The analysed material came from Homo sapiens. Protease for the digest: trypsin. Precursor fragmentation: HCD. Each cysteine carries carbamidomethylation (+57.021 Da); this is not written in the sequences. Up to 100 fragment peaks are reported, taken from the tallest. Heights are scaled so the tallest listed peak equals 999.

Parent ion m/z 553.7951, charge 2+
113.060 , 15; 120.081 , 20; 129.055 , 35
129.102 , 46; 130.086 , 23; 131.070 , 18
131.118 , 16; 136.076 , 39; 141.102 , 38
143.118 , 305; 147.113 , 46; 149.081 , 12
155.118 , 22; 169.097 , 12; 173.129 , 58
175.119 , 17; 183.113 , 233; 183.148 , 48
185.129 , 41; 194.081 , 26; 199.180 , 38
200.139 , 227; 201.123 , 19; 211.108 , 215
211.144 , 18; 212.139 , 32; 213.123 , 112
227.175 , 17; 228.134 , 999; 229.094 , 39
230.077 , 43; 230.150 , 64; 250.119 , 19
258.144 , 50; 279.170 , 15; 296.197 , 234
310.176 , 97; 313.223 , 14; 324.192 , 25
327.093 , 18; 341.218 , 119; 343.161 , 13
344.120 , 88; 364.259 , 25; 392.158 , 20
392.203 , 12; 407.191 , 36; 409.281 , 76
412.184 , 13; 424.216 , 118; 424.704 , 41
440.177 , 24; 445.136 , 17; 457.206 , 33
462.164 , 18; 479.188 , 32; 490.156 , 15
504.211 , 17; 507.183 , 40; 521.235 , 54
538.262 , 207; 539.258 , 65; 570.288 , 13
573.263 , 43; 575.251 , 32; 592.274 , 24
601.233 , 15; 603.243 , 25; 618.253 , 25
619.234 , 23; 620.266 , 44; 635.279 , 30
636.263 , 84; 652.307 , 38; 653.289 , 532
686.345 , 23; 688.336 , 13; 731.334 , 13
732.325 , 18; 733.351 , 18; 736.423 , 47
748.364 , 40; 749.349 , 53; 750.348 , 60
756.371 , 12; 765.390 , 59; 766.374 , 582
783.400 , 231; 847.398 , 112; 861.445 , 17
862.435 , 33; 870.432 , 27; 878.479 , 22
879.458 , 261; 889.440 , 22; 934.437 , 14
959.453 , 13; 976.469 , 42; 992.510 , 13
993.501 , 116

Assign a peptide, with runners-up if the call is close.
LNILN[+0.9840]NNYK - 0.98

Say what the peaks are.
y(1)	147.113
y(2)	310.176
y(3)	424.216
y(4)	538.262
y(5)	653.289
y(6)	766.374
y(7)	879.458
y(8)	993.501
b(2)	228.134
b(3)	341.218
y(1)-H2O	129.102
y(1)-NH3	130.086
y(3)-NH3	407.191
y(4)-NH3	521.235
y(5)-NH3	636.263
y(6)-NH3	749.349
y(7)-NH3	862.435
y(8)-NH3	976.469
b(2)-NH3	211.108
b(3)-NH3	324.192
a(2)	200.139
a(3)	313.223
int IL-CO	199.180
int IL	227.175
int NN	229.094
int N[+0.9840]N	230.077
int LN[+0.9840]N	343.161
int N[+0.9840]NN	344.120
int NNY	392.158
int LN[+0.9840]NN	457.206
int N[+0.9840]NNY	507.183
Imm-Y	136.076

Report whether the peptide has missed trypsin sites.
No, none.

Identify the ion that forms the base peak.
m/z 228.134 is labelled b(2), which refers to the first 2 residues (LN), charge 1+.

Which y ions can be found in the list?
y1, y2, y3, y4, y5, y6, y7 and y8.